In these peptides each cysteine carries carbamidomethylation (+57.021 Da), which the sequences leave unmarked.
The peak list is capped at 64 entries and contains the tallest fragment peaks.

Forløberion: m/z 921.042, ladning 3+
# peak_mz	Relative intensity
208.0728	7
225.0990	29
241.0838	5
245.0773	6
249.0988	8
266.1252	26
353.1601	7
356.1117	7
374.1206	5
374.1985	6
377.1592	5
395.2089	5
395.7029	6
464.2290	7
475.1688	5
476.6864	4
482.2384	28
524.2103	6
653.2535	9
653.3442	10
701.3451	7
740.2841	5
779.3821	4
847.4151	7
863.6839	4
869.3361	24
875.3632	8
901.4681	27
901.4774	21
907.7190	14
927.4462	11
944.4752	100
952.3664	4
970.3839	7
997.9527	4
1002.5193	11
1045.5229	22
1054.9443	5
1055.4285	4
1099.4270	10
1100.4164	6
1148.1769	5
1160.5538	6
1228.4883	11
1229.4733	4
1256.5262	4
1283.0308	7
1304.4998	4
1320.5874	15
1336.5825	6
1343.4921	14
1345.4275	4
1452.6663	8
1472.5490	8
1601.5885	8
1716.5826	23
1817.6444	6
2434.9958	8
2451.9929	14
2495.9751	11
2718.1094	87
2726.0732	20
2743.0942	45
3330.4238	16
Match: HQEEESETEEDEEDTPGHK[Carbamyl]SGYR
Confidence: fairly high
Not ruled out: -
Elemental formula: C110H161N33O51; Calculated monoisotopic mass: 2760.1019 Da; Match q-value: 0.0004; Stretches of unproven order: G21-R23
Peaks accounted for:
ED internal 245.0773
b2-17 249.0988
b2 266.1252
EED-18 internal 356.1117
EED internal 374.1206
b3-18 377.1592
y3 395.2089
y6^2 395.7029
y4-18 464.2290
EEES internal 475.1688
b8-18^2 476.6864
y4 482.2384
b4 524.2103
b5 653.2535
y5 653.3442
b6 740.2841
y7 847.4151
b7 869.3361
y22^3 875.3632
y8-17 927.4462
y8 944.4752
b8-18 952.3664
b8 970.3839
y9 1045.5229
y18^2 1054.9443
b9 1099.4270
y10 1160.5538
b10 1228.4883
b11 1343.4921
b12 1472.5490
b13 1601.5885
b14 1716.5826
b15 1817.6444
y21 2495.9751

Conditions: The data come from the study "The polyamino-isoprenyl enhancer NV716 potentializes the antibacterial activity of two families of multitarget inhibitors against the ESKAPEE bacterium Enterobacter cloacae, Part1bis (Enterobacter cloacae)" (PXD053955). Taxon: Enterobacter cloacae. Conditions of this sample: strain: ATCC 23355; material: cell lysate; extract: streptavidin enrichment of click-labelled proteins. The protease here was trypsin. Note that the instrument was Q Exactive Plus. Fragment m/z values are singly charged equivalents where a charge could be assigned, and as recorded otherwise.